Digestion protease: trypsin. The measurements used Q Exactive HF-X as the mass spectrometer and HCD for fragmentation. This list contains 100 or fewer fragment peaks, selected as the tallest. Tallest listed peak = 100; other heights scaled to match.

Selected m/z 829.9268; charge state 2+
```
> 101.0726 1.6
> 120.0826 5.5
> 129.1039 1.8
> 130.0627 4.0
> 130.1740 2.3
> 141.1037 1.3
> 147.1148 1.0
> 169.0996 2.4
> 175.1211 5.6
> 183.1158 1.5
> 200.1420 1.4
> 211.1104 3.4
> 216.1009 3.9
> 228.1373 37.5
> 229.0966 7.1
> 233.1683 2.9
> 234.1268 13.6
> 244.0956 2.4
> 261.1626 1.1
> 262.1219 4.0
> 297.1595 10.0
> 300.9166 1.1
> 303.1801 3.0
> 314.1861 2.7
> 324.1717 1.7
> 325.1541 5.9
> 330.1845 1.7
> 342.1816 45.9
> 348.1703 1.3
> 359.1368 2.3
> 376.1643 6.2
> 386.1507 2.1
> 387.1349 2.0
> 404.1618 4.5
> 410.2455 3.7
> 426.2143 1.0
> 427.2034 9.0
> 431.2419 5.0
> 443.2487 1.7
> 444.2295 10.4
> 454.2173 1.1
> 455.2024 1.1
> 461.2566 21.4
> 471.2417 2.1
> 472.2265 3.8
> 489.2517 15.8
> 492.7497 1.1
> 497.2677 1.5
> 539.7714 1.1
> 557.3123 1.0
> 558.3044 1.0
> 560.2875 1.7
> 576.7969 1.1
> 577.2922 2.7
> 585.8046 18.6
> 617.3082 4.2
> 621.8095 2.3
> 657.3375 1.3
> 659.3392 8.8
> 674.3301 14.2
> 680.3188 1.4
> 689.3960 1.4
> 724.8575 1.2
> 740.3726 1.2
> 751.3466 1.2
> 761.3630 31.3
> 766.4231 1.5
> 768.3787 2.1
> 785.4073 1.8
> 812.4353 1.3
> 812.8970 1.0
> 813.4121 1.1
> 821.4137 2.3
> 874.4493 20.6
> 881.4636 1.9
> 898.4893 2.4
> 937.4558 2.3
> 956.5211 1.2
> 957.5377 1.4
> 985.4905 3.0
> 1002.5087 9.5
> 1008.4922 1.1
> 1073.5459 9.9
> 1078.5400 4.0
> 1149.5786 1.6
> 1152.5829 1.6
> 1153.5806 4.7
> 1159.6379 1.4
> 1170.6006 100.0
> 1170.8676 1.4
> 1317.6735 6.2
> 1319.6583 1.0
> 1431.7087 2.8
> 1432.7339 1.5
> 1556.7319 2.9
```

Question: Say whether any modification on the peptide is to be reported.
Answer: No modifications to list.

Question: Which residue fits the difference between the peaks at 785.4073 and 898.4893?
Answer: The spacing of 113.0820 matches leucine or isoleucine (L/I), whose residue mass is 113.0841.

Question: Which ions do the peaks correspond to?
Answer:
  101.07 immonium Q
  120.08 immonium F
  141.10 int(PA-CO)
  169.10 int(PA)
  175.12 y1
  200.14 a2
  211.11 b2-NH3
  228.14 b2
  229.10 int(NN)
  234.13 int(NF-CO)
  244.10 int(GGE)
  262.12 int(NF)
  297.16 int(PAQ)
  303.18 y2
  314.19 a3
  324.17 b3-H2O
  325.15 b3-NH3
  342.18 b3
  376.16 int(NNF)
  410.25 int(PAQL)
  431.24 y3
  444.23 int(FPAQ)
  461.26 a4
  471.24 b4-H2O
  472.23 b4-NH3
  489.25 b4
  492.75 y9-H2O^2
  560.29 y4
  576.80 y11-H2O^2
  577.29 y11-NH3^2
  585.80 y11^2
  617.31 y5
  657.34 b6
  659.34 y12^2
  674.33 y6
  761.36 y7
  768.38 b7-NH3
  785.41 b7
  821.41 prec-NH3^2
  874.45 y8
  881.46 b8-NH3
  898.49 b8
  985.49 y9-NH3
  1002.51 y9
  1073.55 y10
  1152.58 y11-H2O
  1153.58 y11-NH3
  1170.60 y11
  1317.67 y12
  1431.71 y13

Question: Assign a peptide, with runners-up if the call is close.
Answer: LNNFPAQLSGGEQQR - confident